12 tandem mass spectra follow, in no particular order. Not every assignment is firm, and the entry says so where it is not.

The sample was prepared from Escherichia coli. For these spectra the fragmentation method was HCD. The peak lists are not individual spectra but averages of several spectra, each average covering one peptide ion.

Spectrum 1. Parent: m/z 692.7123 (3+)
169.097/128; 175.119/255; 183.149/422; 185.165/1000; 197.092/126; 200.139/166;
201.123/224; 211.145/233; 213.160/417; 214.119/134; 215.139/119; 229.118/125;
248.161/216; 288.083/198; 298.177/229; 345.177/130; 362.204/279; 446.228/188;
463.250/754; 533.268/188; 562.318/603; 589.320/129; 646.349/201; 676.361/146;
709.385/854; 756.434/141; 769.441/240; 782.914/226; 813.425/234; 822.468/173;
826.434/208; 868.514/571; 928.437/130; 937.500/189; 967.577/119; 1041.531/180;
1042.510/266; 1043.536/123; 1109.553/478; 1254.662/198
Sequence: VLGDKIQ[Deamidated]LVGDDLFVTNTK
Confidence: 99%
Matched intensity: 61%
Identified fragments: 185.165 = a2 | 201.123 = internal-VT | 213.160 = b2 | 229.118 = internal-DL | 248.161 = y2 | 288.083 = internal-GDD | 345.177 = y3-NH3 | 362.204 = y3 | 446.228 = y4-NH3 | 463.250 = y4 | 562.318 = y5 | 709.385 = y6 | 822.468 = y7 | 868.514 = b8 | 937.500 = y8 | 967.577 = b9 | 1109.553 = y10 | 1254.662 = b12

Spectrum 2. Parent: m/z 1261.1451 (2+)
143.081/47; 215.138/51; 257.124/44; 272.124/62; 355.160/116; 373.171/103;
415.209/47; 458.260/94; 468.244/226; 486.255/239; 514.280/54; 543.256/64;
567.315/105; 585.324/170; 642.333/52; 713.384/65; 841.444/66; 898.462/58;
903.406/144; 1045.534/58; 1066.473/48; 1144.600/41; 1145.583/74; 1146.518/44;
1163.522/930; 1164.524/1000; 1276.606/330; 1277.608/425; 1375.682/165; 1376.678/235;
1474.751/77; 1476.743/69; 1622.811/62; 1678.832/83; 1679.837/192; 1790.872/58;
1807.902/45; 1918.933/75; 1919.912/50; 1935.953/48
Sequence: AAETLVQQGFVVLPYCGADPVLCK
Confidence: 90%
Matched intensity: 25%
Identified fragments: 143.081 = b2 | 272.124 = b3 | 355.160 = b4-H2O | 373.171 = b4 | 458.260 = a5 | 468.244 = b5-H2O | 486.255 = b5 | 567.315 = b6-H2O | 585.324 = b6 | 713.384 = b7 | 841.444 = b8 | 898.462 = b9 | 1045.534 = b10 | 1144.600 = b11

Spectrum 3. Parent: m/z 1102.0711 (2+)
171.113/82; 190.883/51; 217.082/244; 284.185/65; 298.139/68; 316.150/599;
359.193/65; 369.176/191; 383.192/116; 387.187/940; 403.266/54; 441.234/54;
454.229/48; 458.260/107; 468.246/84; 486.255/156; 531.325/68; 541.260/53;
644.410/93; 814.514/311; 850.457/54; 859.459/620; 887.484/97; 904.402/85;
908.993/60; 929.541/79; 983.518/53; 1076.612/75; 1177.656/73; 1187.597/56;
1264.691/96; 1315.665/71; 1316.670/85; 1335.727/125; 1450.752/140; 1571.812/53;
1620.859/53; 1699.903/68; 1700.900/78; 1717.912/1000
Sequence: KINMMEQ[Deamidated]VLDIPSQEVISK
Confidence: 40%
Other contenders: KIN[Deamidated]MMEQVLDIPSQEVISK, probability 15%
Identified fragments under the best match: 850.457 = y15-NH3(2+) | 887.484 = y8 | 983.518 = y9-NH3 | 1316.670 = b11 | 1699.903 = y15-NH3 | 1700.900 = y15-NH3 M+1

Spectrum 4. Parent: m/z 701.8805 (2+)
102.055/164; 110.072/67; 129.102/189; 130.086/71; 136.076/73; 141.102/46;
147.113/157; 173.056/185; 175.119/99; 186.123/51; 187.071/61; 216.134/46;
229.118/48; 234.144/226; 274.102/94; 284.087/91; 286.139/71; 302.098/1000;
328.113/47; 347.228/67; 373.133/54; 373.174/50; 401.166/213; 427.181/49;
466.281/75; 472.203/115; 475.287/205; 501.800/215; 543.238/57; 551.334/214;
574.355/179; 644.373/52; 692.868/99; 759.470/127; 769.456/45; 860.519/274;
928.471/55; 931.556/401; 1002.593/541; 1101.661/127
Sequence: NGEVAATK[Carboxymethyl]VGALSK
Confidence: 90%
Matched intensity: 26%
Identified fragments: 102.055 = Imm-E | 129.102 = y1-H2O | 130.086 = y1-NH3 | 147.113 = y1 | 216.134 = y2-H2O | 234.144 = y2 | 284.087 = b3-NH3 | 347.228 = y3 | 475.287 = y5 | 574.355 = y6 | 692.868 = precursor-H2O(2+) | 928.471 = b9

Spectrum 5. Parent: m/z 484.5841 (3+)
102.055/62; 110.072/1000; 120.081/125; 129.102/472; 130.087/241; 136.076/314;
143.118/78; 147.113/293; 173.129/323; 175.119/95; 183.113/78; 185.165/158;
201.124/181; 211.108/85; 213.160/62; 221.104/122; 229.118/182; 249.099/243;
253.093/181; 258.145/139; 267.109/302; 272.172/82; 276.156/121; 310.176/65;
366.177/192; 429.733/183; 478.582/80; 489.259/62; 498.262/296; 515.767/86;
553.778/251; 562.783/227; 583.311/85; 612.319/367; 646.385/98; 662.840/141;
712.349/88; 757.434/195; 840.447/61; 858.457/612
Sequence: [Formyl]-VTVEHPDKLEEK
Confidence: 85%
Other contenders: VT[Formyl]VEHPDKLEEK, probability 15%
Matched intensity: 76%
Identified fragments under the best match: 102.055 = Imm-E | 110.072 = Imm-H | 129.102 = y1-H2O | 130.087 = y1-NH3 | 147.113 = y1 | 201.124 = a2 | 211.108 = b2-H2O | 229.118 = b2 | 249.099 = internal-EH-H2O | 258.145 = y2-H2O | 267.109 = internal-EH | 276.156 = y2 | 310.176 = b3-H2O | 366.177 = internal-VEH | 429.733 = y7(2+) | 478.582 = precursor-H2O(3+) | 489.259 = y8-H2O(2+) | 498.262 = y8(2+) | 515.767 = b9-NH3(2+) | 553.778 = y9-H2O(2+) | 562.783 = y9(2+) | 583.311 = internal-PDKLE | 612.319 = y10(2+) | 662.840 = y11(2+) | 712.349 = internal-PDKLEE | 840.447 = y7-H2O | 858.457 = y7

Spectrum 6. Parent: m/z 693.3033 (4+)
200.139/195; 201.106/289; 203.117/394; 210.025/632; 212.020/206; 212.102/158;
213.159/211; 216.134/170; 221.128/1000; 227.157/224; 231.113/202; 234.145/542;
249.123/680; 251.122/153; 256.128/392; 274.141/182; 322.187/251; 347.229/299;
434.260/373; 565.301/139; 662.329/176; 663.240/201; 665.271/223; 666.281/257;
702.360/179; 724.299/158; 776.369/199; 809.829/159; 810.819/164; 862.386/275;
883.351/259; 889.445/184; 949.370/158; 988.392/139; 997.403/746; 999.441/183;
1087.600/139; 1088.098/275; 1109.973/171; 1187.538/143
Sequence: TATFMPKPMF[Deamidated]GDNGSGMHC[Carbamidomethyl]HMSLSK
Confidence: 99%
Matched intensity: 60%
Identified fragments: 216.134 = y2-H2O | 221.128 = internal-TF-CO | 231.113 = internal-TF-H2O | 234.145 = y2 | 249.123 = internal-TF | 256.128 = b3-H2O | 274.141 = b3 | 347.229 = y3 | 434.260 = y4 | 565.301 = y5 | 663.240 = internal-PMF[Deamidated]GDN | 665.271 = y18(3+) | 666.281 = y12(2+) | 702.360 = y6 | 862.386 = y7 | 883.351 = y16(2+) | 988.392 = y18-H2O(2+) | 997.403 = y18(2+) | 999.441 = y8 | 1109.973 = y20(2+)

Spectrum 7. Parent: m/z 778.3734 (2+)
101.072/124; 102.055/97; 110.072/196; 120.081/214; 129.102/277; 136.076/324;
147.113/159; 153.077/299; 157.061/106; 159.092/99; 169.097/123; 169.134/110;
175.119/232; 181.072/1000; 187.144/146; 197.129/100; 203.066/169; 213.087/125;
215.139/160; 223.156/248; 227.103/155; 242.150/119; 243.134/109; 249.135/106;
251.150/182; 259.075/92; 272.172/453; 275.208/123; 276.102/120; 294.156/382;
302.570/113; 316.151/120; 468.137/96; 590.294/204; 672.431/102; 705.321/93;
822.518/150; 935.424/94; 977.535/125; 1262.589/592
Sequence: [Carbamyl]-HIPMVVMDWGEAK
Confidence: 99%
Matched intensity: 45%
Identified fragments: 102.055 = Imm-E | 110.072 = Imm-H | 129.102 = y1-H2O | 147.113 = y1 | 153.077 = a1 | 159.092 = Imm-W | 181.072 = b1 | 294.156 = b2 | 590.294 = y5 | 705.321 = y6 | 935.424 = y8 | 1262.589 = y11

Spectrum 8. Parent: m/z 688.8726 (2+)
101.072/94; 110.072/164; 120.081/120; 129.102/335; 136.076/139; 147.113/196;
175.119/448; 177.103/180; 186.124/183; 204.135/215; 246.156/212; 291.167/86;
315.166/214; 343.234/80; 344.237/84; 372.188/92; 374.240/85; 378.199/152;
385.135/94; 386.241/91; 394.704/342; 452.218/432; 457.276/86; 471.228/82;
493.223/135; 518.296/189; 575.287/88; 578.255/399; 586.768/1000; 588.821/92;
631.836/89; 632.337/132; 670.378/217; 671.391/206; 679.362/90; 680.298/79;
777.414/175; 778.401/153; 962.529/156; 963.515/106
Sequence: LSNVK[Carboxymethyl]SVVNSSGK
Confidence: 99%
Matched intensity: 25%
Identified fragments: 129.102 = y1-H2O | 147.113 = y1 | 186.124 = y2-H2O | 204.135 = y2 | 291.167 = y3 | 315.166 = b3 | 378.199 = y4 | 588.821 = y11(2+) | 632.337 = y12(2+) | 777.414 = y8 | 963.515 = y9

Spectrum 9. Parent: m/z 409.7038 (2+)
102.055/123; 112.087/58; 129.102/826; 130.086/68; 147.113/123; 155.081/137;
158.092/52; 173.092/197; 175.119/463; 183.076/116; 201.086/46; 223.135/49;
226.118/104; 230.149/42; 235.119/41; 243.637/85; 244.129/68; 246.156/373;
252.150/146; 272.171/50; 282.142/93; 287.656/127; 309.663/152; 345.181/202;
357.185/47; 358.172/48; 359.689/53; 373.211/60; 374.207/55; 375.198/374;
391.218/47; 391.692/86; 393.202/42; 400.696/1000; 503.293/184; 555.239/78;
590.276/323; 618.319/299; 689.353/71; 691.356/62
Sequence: EADKEAR
Confidence: 99%
Matched intensity: 64%
Identified fragments: 102.055 = a1 | 112.087 = Imm-R-NH3 | 158.092 = y1-NH3 | 173.092 = a2 | 175.119 = y1 | 183.076 = b2-H2O | 201.086 = b2 | 243.637 = y4-NH3(2+) | 244.129 = internal-DK | 246.156 = y2 | 252.150 = y4(2+) | 309.663 = y5(2+) | 345.181 = y6(2+) | 357.185 = y3-H2O | 358.172 = y3-NH3 | 375.198 = y3 | 400.696 = precursor-H2O(2+) | 503.293 = y4 | 555.239 = b5-H2O | 618.319 = y5 | 689.353 = y6

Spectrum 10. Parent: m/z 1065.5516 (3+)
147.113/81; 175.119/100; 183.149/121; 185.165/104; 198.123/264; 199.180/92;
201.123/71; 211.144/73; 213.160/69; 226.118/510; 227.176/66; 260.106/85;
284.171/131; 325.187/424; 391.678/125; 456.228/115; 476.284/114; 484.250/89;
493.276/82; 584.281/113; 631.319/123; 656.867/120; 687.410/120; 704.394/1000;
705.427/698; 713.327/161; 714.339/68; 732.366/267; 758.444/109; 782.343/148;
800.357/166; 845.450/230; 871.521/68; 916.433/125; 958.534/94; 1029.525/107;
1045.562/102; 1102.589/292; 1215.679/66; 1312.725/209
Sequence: LIDVNGVPTTNPAVM[Oxidation]QESPLGSLLTFAEHK
Confidence: 90%
Matched intensity: 28%
Identified fragments: 147.113 = y1 | 199.180 = a2 | 227.176 = b2 | 284.171 = y2 | 484.250 = y4 | 631.319 = y5 | 656.867 = y12(2+) | 732.366 = y6 | 845.450 = y7 | 958.534 = y8 | 1045.562 = y9 | 1102.589 = y10 | 1215.679 = y11 | 1312.725 = y12

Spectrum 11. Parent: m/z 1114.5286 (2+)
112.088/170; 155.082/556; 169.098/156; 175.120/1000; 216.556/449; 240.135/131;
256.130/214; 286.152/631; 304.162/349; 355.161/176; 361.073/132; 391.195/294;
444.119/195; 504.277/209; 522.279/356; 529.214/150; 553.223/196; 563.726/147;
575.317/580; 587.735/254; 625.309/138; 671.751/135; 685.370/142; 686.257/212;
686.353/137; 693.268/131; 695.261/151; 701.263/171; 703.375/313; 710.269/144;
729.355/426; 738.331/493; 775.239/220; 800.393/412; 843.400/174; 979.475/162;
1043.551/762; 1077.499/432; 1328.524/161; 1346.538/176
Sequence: PGTPAADM[Oxidation]VDDVPEEEKKQR
Confidence: 60%
Identified fragments: 112.088 = Imm-R-NH3 | 155.082 = b2 | 175.120 = y1 | 240.135 = internal-PAA | 256.130 = b3 | 286.152 = y2-NH3 | 355.161 = internal-PAAD | 1043.551 = y8

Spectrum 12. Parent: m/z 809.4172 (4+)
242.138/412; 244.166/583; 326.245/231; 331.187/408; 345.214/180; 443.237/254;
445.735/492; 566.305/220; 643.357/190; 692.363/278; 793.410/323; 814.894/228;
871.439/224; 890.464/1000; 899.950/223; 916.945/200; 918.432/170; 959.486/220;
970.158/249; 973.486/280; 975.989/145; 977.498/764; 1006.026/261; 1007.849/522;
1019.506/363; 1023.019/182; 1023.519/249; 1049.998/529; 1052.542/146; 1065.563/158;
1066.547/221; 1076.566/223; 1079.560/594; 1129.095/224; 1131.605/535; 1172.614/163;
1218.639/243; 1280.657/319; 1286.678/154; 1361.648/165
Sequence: VLLYTDGRPDKPYHGQ[Deamidated]IGFVSPTAEFTPK
Confidence: 60%
Other contenders: VLLYTDGR[Deamidated]PDKPYHGQIGFVSPTAEFTPK, probability 30%
Identified fragments under the best match: 244.166 = y2 | 326.245 = b3 | 345.214 = y3 | 445.735 = y8(2+) | 692.363 = y6 | 793.410 = y7 | 890.464 = y8 | 959.486 = y9-H2O | 977.498 = y9 | 1076.566 = y10 | 1280.657 = y12